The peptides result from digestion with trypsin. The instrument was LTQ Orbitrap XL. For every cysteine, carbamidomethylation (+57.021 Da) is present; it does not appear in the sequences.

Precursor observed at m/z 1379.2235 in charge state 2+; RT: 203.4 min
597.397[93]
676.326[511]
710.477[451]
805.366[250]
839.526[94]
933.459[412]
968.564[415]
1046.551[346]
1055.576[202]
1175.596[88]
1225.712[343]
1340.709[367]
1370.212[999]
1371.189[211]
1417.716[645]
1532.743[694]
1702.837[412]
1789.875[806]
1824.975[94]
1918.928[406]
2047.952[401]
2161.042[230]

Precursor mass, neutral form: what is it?
The value is 2756.432 Da, the product of (m/z − 1.00728) and 2.

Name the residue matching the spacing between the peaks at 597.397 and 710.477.
gap=113.080; residue=leucine or isoleucine (L/I); residue mass=113.084

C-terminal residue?
R, that is, arginine.

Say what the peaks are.
676.326 -> y6 | 805.366 -> y7 +E | 933.459 -> y8 +K | 1046.551 -> y9 +I | 1175.596 -> y10 +E | 1417.716 -> y12 +EL | 1532.743 -> y13 +D | 1702.837 -> y15 +GI | 1789.875 -> y16 +S | 1918.928 -> y17 +E | 2047.952 -> y18 +E | 2161.042 -> y19 +L | 597.397 -> b5 | 710.477 -> b6 +L | 839.526 -> b7 +E | 968.564 -> b8 +E | 1225.712 -> b11 +SGI | 1340.709 -> b12 +D | 1824.975 -> b16 | 1370.212 -> prec-H2O 2+

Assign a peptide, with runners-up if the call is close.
{"KLIELLEESGIDELEIKEGEESVR": 0.99}

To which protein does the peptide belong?
Biotin carboxyl carrier protein of acetyl-CoA carboxylase (accB, Q88QD5), residues 8 to 31.

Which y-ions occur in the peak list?
y6, y7, y8, y9, y10, y12, y13, y15, y16, y17, y18 and y19.

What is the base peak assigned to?
m/z: 1370.212 | Ion: prec-H2O 2+ | Description: the whole peptide after loss of water